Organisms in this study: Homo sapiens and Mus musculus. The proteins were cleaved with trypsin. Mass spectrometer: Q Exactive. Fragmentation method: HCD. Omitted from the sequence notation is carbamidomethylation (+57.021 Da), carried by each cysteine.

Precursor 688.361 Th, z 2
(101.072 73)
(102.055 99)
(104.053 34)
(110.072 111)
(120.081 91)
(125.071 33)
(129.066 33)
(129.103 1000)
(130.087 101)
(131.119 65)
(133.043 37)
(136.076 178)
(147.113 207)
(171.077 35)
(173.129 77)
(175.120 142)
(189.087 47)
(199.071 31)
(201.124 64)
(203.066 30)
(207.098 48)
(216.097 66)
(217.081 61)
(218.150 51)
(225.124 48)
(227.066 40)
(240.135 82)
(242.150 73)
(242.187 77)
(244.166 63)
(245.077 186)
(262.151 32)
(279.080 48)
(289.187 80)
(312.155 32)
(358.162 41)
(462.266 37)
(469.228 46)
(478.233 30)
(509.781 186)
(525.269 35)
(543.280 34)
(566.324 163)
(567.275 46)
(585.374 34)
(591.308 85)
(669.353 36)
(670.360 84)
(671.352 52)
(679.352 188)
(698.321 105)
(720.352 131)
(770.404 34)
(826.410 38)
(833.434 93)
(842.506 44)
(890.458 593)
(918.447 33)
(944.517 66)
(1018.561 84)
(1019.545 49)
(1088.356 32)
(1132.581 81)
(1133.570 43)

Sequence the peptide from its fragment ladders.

The precursor's neutral mass is 1374.707 Da, given m/z 688.361 and charge 2+.

y series (read from the C-terminus; start 19.018, water plus a proton):
y1 175.120: +156.102 = R
y2 262.151: +87.031 = S
y4 462.266: +200.115 = a gap (could be L/I + S, or T + V, in either order)
y5 591.308: +129.042 = E
y6 720.352: +129.044 = E
y7 833.434: +113.082 = L/I
y8 890.458: +57.024 = G
y9 1018.561: +128.103 = K
The whole peptide (MH+) lies 357.15 above the last y ion, matching an open gap

b series (read from the N-terminus; start 1.007, a proton):
b2 245.077: +244.070 = a gap (could be D + E, or M(+15.99) + P, in either order)
b3 358.162: +113.085 = L/I
b5 543.280: +185.118 = a gap (could be G + K, in either order)

Partial sequence: [244.070 Da]LKGLEE[200.115 Da]SR. Each L may be isoleucine.

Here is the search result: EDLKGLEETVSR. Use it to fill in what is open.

The gap of 244.070 is ED, calculated 244.070.
The gap of 200.115 is TV, calculated 200.116.
Calculated mass 1374.699 Da; observed 1374.707 Da.

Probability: 99%
Fragment annotation: y(1) = 175.120; y(2) = 262.151; y(4) = 462.266; y(5) = 591.308; y(6) = 720.352; y(7) = 833.434; y(8) = 890.458; y(9) = 1018.561; y(9)²⁺ = 509.781; y(10)²⁺ = 566.324; b(2) = 245.077; b(3) = 358.162; b(5) = 543.280; b(2)-H2O = 227.066; b(4)-NH3 = 469.228; b(5)-H2O = 525.269; a(1) = 102.055; a(2) = 217.081; precursor-H2O²⁺ = 679.352